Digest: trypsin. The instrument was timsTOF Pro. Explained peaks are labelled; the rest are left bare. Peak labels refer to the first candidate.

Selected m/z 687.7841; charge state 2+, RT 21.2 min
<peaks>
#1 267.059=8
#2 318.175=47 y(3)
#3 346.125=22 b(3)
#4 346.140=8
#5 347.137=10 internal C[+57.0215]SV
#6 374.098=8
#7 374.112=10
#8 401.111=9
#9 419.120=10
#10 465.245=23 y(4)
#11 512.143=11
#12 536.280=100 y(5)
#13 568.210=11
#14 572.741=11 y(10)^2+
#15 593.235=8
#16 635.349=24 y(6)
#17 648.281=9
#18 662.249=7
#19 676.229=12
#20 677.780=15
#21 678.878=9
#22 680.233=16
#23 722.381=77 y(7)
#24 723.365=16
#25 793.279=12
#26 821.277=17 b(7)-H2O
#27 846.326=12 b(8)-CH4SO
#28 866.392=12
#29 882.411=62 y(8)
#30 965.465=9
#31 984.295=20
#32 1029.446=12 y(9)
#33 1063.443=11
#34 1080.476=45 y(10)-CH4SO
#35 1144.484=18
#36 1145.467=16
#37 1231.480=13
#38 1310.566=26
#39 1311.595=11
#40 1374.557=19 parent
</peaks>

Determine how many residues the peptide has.
A total of 12 residues.

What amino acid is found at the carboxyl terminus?
Lysine, symbol K.

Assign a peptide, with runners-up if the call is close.
TEDM[+15.9949]C[+57.0215]SVAFNGK
Conf.: 99%

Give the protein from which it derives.
Complement C3-like (LOC110514149, A0A8K9XYJ8, Oncorhynchus mykiss), residues 965 to 976 (shared; other genes: 1).